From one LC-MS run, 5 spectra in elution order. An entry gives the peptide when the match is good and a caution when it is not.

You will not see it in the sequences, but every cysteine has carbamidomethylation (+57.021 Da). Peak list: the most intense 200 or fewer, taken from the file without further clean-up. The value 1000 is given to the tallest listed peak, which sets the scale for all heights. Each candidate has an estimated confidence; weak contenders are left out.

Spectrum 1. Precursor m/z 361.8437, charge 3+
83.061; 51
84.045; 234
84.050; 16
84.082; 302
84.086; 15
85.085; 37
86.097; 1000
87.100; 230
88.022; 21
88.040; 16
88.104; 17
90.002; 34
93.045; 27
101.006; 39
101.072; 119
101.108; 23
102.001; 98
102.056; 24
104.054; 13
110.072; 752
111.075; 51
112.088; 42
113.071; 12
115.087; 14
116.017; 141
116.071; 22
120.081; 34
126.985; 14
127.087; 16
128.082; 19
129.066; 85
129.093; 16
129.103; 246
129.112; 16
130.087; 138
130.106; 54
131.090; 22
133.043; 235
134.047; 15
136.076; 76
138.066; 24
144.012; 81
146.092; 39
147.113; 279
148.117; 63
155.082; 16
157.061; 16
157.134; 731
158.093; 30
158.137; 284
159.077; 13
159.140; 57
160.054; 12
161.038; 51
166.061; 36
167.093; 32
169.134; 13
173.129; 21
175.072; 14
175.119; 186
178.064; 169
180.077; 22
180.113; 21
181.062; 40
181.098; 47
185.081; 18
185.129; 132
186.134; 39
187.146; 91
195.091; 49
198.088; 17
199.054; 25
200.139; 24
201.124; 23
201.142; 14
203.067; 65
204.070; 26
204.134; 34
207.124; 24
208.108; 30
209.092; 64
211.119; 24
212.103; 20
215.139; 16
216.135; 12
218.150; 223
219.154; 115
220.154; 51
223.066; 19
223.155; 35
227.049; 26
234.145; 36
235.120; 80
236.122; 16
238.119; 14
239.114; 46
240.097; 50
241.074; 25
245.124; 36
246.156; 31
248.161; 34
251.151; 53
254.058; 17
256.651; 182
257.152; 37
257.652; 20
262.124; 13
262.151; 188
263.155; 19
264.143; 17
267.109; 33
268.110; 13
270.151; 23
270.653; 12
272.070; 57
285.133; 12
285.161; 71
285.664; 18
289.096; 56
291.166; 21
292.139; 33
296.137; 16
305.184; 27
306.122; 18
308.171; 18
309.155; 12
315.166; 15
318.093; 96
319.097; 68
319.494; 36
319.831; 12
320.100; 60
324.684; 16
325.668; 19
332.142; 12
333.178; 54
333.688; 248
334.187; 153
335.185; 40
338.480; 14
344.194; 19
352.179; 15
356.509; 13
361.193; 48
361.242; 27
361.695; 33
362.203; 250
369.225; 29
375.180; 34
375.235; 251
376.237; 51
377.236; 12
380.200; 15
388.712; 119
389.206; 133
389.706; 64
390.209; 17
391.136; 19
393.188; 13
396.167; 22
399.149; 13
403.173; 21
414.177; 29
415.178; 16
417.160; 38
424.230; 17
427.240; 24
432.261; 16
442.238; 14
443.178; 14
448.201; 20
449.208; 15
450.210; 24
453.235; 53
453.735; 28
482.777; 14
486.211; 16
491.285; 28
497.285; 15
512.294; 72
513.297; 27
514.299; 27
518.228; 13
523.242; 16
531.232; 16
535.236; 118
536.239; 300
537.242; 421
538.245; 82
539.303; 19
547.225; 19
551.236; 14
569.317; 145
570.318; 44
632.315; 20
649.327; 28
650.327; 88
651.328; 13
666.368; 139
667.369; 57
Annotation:
m/z 175.119: y1
m/z 262.151: y2
m/z 375.235: y3
m/z 512.294: y4
m/z 256.651: y4++
m/z 569.317: y5
m/z 285.161: y5++
m/z 666.368: y6
m/z 333.688: y6++
m/z 289.096: b2
m/z 417.160: b3
m/z 158.093: y1-NH3
m/z 245.124: y2-NH3
m/z 324.684: y6-H2O++
m/z 388.712: y7-H2O++
m/z 389.206: y7-NH3++
m/z 453.235: y8-NH3++
m/z 272.070: b2-NH3
m/z 399.149: b3-H2O
m/z 133.043: a1
m/z 292.139: internal PGH
m/z 308.171: internal GHI
m/z 84.045: Q-NH3 immonium
m/z 86.097: L/I immonium
m/z 101.072: Q immonium
m/z 110.072: H immonium
m/z 112.088: R-NH3 immonium
m/z 129.112: R immonium
m/z 87.100: L/I immonium M+1
m/z 88.104: L/I immonium M+2
m/z 111.075: H immonium M+1
m/z 134.047: a1 M+1
m/z 257.152: y4++ M+1
m/z 257.652: y4++ M+2
m/z 263.155: y2 M+1
m/z 285.664: y5++ M+1
m/z 334.187: y6++ M+1
m/z 376.237: y3 M+1
m/z 389.706: y7-NH3++ M+1
m/z 390.209: y7-NH3++ M+2
m/z 453.735: y8-NH3++ M+1
m/z 513.297: y4 M+1
m/z 570.318: y5 M+1
m/z 667.369: y6 M+1
Best match: CQQPGHISR at M+1
Confidence: high
Bonds covered: 7 of 8

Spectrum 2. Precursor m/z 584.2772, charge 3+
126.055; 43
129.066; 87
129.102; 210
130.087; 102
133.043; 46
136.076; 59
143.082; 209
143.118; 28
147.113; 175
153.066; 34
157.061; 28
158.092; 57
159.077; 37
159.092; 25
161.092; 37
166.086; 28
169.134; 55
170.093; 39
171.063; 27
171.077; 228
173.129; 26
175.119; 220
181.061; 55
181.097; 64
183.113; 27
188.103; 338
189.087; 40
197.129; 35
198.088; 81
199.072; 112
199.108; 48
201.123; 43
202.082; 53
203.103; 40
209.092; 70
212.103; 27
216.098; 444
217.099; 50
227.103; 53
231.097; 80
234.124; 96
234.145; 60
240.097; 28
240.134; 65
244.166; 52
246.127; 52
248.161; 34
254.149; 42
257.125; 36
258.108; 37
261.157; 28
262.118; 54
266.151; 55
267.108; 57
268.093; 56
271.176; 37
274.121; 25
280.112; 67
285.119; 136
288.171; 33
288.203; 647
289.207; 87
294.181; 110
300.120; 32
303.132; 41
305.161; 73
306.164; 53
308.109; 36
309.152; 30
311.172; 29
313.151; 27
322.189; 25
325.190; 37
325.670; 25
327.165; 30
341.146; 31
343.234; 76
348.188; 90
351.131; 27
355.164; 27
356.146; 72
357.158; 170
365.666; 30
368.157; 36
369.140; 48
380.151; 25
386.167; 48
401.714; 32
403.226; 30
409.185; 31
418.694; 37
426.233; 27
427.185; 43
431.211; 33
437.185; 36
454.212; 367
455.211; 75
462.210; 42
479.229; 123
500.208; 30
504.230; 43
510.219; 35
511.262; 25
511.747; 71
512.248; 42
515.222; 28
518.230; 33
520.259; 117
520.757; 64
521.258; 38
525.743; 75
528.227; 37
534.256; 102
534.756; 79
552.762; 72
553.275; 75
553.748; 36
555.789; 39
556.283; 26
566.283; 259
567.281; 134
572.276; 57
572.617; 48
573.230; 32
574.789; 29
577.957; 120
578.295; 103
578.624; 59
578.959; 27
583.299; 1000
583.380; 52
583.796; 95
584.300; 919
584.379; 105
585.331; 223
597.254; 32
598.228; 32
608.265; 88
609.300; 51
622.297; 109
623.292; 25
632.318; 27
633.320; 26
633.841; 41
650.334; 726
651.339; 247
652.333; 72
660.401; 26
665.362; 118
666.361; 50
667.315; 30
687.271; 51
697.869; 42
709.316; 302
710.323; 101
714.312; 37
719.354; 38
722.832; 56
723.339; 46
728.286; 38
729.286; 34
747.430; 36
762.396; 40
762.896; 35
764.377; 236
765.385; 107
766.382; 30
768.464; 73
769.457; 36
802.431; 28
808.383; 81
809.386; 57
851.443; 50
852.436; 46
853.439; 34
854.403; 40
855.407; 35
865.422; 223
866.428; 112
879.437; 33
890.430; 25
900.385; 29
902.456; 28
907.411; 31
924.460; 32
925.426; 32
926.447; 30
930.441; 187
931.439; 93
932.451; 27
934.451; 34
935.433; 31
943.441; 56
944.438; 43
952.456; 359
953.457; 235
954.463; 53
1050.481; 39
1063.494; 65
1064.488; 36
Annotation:
m/z 147.113: y1
m/z 234.145: y2
m/z 348.188: y3
m/z 479.229: y4
m/z 608.265: y5
m/z 709.316: y6
m/z 355.164: y6++
m/z 808.383: y7
m/z 879.437: y8
m/z 534.256: y10++
m/z 943.441: b9
m/z 572.276: b11++
m/z 129.102: y1-H2O
m/z 130.087: y1-NH3
m/z 166.086: y3-NH3++
m/z 462.210: y4-NH3
m/z 431.211: y8-H2O++
m/z 1050.481: y10-NH3
m/z 525.743: y10-NH3++
m/z 240.134: b2-H2O
m/z 854.403: b8-H2O
m/z 925.426: b9-H2O
m/z 534.756: y10++ M+1
m/z 710.323: y6 M+1
m/z 809.386: y7 M+1
m/z 855.407: b8-H2O M+1
m/z 944.438: b9 M+1
Best match: EKPEEATSAVTEMNSK
Confidence: fairly high
Precursor error: +0.4 ppm | Bonds covered: 9 of 15

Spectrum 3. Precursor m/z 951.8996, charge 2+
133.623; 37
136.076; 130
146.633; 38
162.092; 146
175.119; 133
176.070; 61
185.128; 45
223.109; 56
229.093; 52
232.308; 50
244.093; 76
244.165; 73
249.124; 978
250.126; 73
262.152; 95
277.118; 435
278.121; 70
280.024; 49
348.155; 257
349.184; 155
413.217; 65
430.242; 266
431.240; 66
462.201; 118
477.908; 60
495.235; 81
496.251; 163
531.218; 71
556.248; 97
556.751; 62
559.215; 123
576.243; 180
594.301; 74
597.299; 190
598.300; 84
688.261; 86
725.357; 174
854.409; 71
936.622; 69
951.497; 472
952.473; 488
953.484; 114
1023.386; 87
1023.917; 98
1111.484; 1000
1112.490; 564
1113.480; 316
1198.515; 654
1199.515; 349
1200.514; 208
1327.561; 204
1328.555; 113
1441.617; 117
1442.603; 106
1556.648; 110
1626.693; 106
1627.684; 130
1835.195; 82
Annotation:
m/z 175.119: y1
m/z 262.152: y2
m/z 349.184: y3
m/z 496.251: y4
m/z 597.299: y5
m/z 725.357: y6
m/z 854.409: y7
m/z 1111.484: y9
m/z 556.248: y9++
m/z 1198.515: y10
m/z 1327.561: y11
m/z 1441.617: y12
m/z 1626.693: y14
m/z 277.118: b2
m/z 348.155: b3
m/z 462.201: b4
m/z 576.243: b5
m/z 559.215: b5-NH3
m/z 688.261: b6-NH3
m/z 249.124: a2
m/z 229.093: internal NN
m/z 244.093: internal NE
m/z 136.076: Y immonium
m/z 250.126: a2 M+1
m/z 278.121: b2 M+1
m/z 556.751: y9++ M+1
m/z 598.300: y5 M+1
m/z 1112.490: y9 M+1
m/z 1199.515: y10 M+1
m/z 1200.514: y10 M+2
m/z 1328.555: y11 M+1
m/z 1627.684: y14 M+1
Best match: (+26)-SYANNESPCEQTFSSR
Confidence: low

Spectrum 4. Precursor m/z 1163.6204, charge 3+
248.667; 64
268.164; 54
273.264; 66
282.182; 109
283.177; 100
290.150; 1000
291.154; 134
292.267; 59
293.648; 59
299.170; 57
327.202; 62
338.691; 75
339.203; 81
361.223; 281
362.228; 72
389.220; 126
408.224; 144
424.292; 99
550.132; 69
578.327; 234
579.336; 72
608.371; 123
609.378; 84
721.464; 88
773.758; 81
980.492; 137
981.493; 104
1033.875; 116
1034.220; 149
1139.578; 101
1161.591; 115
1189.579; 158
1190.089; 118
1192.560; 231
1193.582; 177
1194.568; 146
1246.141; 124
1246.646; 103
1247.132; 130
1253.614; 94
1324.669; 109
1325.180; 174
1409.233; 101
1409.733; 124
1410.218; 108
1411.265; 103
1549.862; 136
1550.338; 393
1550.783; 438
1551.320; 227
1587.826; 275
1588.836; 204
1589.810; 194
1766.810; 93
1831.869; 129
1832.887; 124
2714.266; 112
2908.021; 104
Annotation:
m/z 408.224: y3
m/z 578.327: y5
m/z 980.492: y9
m/z 1192.560: y11
m/z 1587.826: y15
m/z 1189.579: y22++
m/z 1246.141: y23++
m/z 1409.233: y27++
m/z 290.150: b3
m/z 389.220: b4
m/z 361.223: a4
m/z 268.164: internal AVP
m/z 282.182: internal PLA
m/z 283.177: internal PGK
m/z 299.170: internal AGLG
m/z 327.202: internal GLGV
m/z 339.203: internal AAVP
m/z 291.154: b3 M+1
m/z 362.228: a4 M+1
m/z 579.336: y5 M+1
m/z 981.493: y9 M+1
m/z 1190.089: y22++ M+1
m/z 1246.646: y23++ M+1
m/z 1409.733: y27++ M+1
m/z 1588.836: y15 M+1
Best match: FAAVPLAGLGVIGIYDVNEPGKLPDGVMDGIFNK at M+2
Confidence: fairly high
Bonds covered: 10 of 33

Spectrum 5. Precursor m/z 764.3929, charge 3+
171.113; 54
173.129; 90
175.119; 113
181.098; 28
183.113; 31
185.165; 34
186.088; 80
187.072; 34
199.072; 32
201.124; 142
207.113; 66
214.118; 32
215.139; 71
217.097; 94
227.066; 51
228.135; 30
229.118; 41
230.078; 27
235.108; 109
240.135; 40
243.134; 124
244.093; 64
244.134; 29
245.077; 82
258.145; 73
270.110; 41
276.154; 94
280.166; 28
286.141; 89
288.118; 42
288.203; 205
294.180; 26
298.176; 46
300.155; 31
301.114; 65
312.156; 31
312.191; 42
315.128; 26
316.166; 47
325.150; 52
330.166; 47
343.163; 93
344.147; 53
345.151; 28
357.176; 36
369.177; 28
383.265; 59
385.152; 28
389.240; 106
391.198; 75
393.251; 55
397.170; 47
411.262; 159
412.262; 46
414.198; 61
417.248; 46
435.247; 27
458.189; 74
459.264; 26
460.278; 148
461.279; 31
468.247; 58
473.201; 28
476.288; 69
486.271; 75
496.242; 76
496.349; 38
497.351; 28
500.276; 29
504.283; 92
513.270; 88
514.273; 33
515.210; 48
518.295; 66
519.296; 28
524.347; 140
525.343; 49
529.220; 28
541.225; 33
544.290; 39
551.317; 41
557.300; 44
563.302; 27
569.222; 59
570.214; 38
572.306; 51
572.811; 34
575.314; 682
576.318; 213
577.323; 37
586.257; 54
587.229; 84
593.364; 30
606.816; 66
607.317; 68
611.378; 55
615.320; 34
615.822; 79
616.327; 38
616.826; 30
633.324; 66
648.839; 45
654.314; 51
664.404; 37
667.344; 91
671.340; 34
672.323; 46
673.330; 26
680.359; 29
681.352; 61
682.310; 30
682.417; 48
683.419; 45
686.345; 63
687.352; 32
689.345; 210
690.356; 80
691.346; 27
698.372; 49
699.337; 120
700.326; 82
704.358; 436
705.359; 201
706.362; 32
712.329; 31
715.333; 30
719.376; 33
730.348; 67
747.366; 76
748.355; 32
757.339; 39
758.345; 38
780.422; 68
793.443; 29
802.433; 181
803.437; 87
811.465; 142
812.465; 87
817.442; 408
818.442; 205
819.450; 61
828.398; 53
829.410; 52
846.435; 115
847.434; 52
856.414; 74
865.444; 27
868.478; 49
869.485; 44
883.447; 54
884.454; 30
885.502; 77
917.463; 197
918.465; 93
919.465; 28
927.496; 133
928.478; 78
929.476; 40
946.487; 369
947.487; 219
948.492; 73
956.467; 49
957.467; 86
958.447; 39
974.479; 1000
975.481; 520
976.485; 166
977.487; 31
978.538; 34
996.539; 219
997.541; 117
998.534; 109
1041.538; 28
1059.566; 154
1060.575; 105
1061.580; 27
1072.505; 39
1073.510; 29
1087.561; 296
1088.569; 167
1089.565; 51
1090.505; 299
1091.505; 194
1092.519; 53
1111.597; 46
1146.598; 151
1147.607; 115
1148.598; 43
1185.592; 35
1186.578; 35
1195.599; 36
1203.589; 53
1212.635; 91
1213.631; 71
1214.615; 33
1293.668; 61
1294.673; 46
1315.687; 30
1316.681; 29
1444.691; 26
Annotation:
m/z 276.154: y2
m/z 389.240: y3
m/z 460.278: y4
m/z 689.345: y6
m/z 802.433: y7
m/z 917.463: y8
m/z 974.479: y9
m/z 1087.561: y10
m/z 544.290: y10++
m/z 235.108: b2
m/z 391.198: b4
m/z 504.283: b5
m/z 633.324: b6
m/z 747.366: b7
m/z 846.435: b8
m/z 1090.505: b10
m/z 1203.589: b11
m/z 258.145: y2-H2O
m/z 671.340: y6-H2O
m/z 672.323: y6-NH3
m/z 956.467: y9-H2O
m/z 217.097: b2-H2O
m/z 316.166: b3-H2O
m/z 486.271: b5-H2O
m/z 615.320: b6-H2O
m/z 730.348: b7-NH3
m/z 957.467: b9-H2O
m/z 958.447: b9-NH3
m/z 1072.505: b10-H2O
m/z 207.113: a2
m/z 476.288: a5
m/z 719.376: a7
m/z 818.442: a8
m/z 171.113: internal GI
m/z 187.072: internal DA
m/z 201.124: internal VE-CO
m/z 214.118: internal NV
m/z 215.139: internal IE-CO
m/z 227.066: internal ED-H2O
m/z 228.135: internal LN
m/z 229.118: internal VE
m/z 230.078: internal ND
m/z 243.134: internal IE
m/z 244.093: internal EN
m/z 245.077: internal ED
m/z 286.141: internal IGD
m/z 300.155: internal GIE
m/z 301.114: internal NDA
m/z 325.150: internal ENV-H2O
m/z 343.163: internal ENV
m/z 344.147: internal VED
m/z 357.176: internal IEN
m/z 414.198: internal GIEN
m/z 458.189: internal NVED
m/z 461.279: y4 M+1
m/z 616.327: b6-H2O M+1
m/z 673.330: y6-NH3 M+1
m/z 803.437: y7 M+1
m/z 819.450: a8 M+1
m/z 847.434: b8 M+1
m/z 918.465: y8 M+1
m/z 919.465: y8 M+2
m/z 975.481: y9 M+1
m/z 976.485: y9 M+2
m/z 977.487: y9 M+3
m/z 1073.510: b10-H2O M+1
m/z 1088.569: y10 M+1
m/z 1089.565: y10 M+2
m/z 1091.505: b10 M+1
Best match: FSVGIENVEDIIGDLNDALEK at M+1
Confidence: high
Bonds covered: 15 of 20

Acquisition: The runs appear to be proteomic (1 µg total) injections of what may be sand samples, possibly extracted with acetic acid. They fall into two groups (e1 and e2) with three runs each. The protease here was trypsin. Ions fragmented via HCD.